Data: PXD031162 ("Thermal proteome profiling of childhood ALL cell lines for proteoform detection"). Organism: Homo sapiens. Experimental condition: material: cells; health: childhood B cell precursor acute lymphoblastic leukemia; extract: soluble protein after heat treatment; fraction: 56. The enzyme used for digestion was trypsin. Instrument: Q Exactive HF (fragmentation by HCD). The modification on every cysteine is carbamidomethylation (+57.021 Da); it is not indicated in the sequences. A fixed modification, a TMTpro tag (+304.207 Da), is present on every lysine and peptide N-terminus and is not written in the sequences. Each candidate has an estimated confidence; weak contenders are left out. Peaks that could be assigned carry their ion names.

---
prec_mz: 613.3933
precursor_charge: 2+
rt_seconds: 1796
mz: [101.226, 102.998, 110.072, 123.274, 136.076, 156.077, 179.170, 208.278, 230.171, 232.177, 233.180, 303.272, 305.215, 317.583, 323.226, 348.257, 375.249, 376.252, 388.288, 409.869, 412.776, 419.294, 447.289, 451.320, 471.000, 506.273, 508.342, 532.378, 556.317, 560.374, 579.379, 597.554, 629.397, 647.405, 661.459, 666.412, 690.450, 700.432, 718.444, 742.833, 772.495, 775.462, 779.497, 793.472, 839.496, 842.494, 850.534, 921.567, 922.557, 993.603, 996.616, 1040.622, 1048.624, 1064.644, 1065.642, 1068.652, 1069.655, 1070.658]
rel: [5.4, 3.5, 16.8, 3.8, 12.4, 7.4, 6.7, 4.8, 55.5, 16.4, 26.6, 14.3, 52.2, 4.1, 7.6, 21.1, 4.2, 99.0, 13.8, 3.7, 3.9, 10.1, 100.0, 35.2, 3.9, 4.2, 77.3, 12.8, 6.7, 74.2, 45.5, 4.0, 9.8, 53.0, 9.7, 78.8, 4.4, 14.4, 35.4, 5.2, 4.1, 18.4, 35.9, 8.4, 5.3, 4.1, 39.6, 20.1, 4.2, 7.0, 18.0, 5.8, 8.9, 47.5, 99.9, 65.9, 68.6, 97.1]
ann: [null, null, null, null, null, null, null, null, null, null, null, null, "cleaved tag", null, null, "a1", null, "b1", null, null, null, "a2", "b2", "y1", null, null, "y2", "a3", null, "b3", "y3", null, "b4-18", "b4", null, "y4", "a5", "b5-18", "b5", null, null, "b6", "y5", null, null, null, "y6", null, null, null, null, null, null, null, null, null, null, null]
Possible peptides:
* AALSAGK 99%
Modifications: only the fixed ones
Molecular formula: C42[13C]14H98N10[15N]4O15
Theoretical neutral mass: 1224.7687 Da
Error: +2.7 ppm
Cleavages seen: 6 of 6
Measured neutral mass: 1224.772 Da